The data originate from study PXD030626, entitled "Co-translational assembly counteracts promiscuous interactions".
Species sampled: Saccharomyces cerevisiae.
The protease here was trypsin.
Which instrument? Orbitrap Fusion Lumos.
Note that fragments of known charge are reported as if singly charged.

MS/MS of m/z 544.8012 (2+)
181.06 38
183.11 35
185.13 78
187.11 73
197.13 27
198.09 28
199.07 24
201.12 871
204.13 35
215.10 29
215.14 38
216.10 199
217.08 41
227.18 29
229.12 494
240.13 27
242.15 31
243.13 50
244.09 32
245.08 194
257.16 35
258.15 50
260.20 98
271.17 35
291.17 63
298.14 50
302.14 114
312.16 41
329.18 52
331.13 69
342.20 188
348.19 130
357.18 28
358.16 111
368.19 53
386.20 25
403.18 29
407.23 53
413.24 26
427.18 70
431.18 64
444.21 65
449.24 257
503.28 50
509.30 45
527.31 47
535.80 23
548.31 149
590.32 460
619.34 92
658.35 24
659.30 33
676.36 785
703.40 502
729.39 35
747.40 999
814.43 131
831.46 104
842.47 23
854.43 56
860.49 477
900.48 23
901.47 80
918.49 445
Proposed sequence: DIIAGAVTGSGK - 99%
Calculated monoisotopic mass: 1087.5873 Da
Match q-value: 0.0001
Protein: ATP-dependent RNA helicase DRS1 (DRS1, P32892)
Location: 270-281
Neutral mass: 1087.588 Da
Peak labels:
185.13: int(IA)
187.11: y2-NH3
201.12: a2
204.13: y2
227.18: int(II)
229.12: b2
240.13: int(VTG-H2O)
242.15: int(IAG)
258.15: int(VTG)
291.17: y3
329.18: int(GAVT)
342.20: b3
348.19: y4
413.24: b4
449.24: y5
535.80: precursor-H2O++
548.31: y6
619.34: y7
658.35: y8-H2O
676.36: y8
729.39: y9-H2O
747.40: y9
842.47: y10-H2O
860.49: y10